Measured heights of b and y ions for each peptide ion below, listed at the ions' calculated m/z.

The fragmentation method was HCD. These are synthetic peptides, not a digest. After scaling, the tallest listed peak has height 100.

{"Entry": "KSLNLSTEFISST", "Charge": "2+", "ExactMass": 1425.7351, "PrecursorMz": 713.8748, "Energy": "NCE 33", "mass": [120.066, 207.098, 216.134, 294.130, 329.218, 407.214, 437.237, 443.261, 510.772, 554.282, 556.345, 567.314, 610.830, 643.377, 744.425, 873.468, 1020.536, 1133.620, 1220.652], "h": [41, 65, 2, 18, 5, 4, 7, 8, 7, 2, 27, 1, 8, 13, 10, 87, 100, 28, 10], "label": ["y1+", "y2+", "b2+", "y3+", "b3+", "y4+", "b8++", "b4+", "b9++", "y5+", "b5+", "b10++", "b11++", "b6+", "b7+", "b8+", "b9+", "b10+", "b11+"]}

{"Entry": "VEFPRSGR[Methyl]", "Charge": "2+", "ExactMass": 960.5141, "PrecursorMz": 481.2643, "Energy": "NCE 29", "mass": [189.135, 229.118, 293.675, 333.188, 358.690, 367.209, 376.187, 431.730, 473.239, 586.342, 716.373, 733.410, 773.394, 862.453], "h": [7, 27, 12, 2, 20, 100, 2, 5, 5, 13, 16, 3, 4, 1], "label": ["y1+", "b2+", "y5++", "y3+", "b6++", "y6++", "b3+", "y7++", "b4+", "y5+", "b6+", "y6+", "b7+", "y7+"]}

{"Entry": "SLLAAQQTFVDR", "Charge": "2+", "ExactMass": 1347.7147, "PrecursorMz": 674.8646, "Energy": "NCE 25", "mass": [175.119, 201.123, 290.146, 314.207, 385.245, 389.214, 447.227, 456.282, 482.746, 518.265, 536.283, 574.807, 584.340, 631.349, 637.330, 712.399, 765.389, 813.446, 893.448, 960.515, 964.485, 1035.522, 1059.583, 1148.606], "h": [13, 100, 24, 100, 50, 20, 8, 26, 12, 12, 27, 76, 9, 3, 43, 7, 48, 4, 63, 2, 84, 80, 2, 21], "label": ["y1+", "b2+", "y2+", "b3+", "b4+", "y3+", "y7++", "b5+", "y8++", "y9++", "y4+", "y10++", "b6+", "y11++", "y5+", "b7+", "y6+", "b8+", "y7+", "b9+", "y8+", "y9+", "b10+", "y10+"]}

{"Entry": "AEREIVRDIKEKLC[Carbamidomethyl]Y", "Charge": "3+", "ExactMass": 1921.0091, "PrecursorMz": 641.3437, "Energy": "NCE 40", "mass": [182.081, 201.087, 243.619, 342.112, 357.188, 427.746, 455.196, 485.259, 486.231, 541.801, 583.291, 599.315, 605.849, 662.358, 670.370, 698.383, 734.418, 790.960, 840.428, 953.512, 969.511, 1082.595, 1339.733], "h": [48, 17, 2, 69, 15, 15, 2, 89, 17, 9, 7, 17, 40, 9, 45, 12, 100, 20, 3, 13, 4, 8, 2], "label": ["y1+", "b2+", "b4++", "y2+", "b3+", "b7++", "y3+", "b8++", "b4+", "b9++", "y4+", "b5+", "b10++", "y10++", "b11++", "b6+", "b12++", "b13++", "y6+", "y7+", "b8+", "b9+", "b11+"]}

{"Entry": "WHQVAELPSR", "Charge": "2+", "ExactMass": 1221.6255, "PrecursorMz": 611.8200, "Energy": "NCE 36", "mass": [175.119, 324.146, 359.204, 452.204, 472.288, 518.780, 551.273, 601.330, 672.367, 751.352, 771.436, 864.436, 899.495, 1036.553], "h": [16, 90, 20, 23, 34, 21, 2, 12, 40, 2, 58, 2, 100, 6], "label": ["y1+", "b2+", "y3+", "b3+", "y4+", "y9++", "b4+", "y5+", "y6+", "b6+", "y7+", "b7+", "y8+", "y9+"]}

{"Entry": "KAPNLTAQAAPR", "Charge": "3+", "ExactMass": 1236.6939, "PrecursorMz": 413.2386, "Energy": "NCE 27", "mass": [136.589, 172.108, 175.119, 200.139, 207.627, 271.656, 272.172, 297.192, 307.174, 313.187, 343.209, 348.706, 411.235, 412.735, 414.246, 448.253, 519.788, 524.319, 542.305, 613.342, 625.367, 696.404, 714.389, 824.462], "h": [2, 3, 9, 4, 1, 6, 26, 1, 4, 10, 37, 3, 30, 2, 100, 1, 1, 27, 51, 39, 11, 10, 6, 4], "label": ["y2++", "y3++", "y1+", "b2+", "y4++", "y5++", "y2+", "b3+", "y6++", "b6++", "y3+", "b7++", "b4+", "b8++", "y4+", "b9++", "y10++", "b5+", "y5+", "y6+", "b6+", "b7+", "y7+", "b8+"]}

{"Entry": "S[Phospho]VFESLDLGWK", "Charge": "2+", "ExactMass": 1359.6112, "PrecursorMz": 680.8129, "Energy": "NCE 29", "mass": [147.113, 267.074, 390.214, 414.142, 503.298, 547.779, 618.325, 731.409, 818.441, 947.483, 1094.552], "h": [13, 16, 17, 13, 28, 17, 20, 13, 80, 100, 53], "label": ["y1+", "b2+", "y3+", "b3+", "y4+", "y9++", "y5+", "y6+", "y7+", "y8+", "y9+"]}

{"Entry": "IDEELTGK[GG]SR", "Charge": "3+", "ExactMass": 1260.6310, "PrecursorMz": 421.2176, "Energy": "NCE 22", "mass": [175.119, 229.118, 252.648, 262.151, 281.159, 331.683, 358.161, 388.225, 452.746, 487.203, 504.289, 517.267, 561.310, 574.781, 600.288, 662.358, 701.335, 775.442, 904.485], "h": [5, 28, 6, 19, 15, 28, 5, 10, 12, 40, 18, 25, 100, 98, 13, 81, 2, 26, 10], "label": ["y1+", "b2+", "y3++", "y2+", "y4++", "y5++", "b3+", "y6++", "y7++", "b4+", "y3+", "y8++", "y4+", "y9++", "b5+", "y5+", "b6+", "y6+", "y7+"]}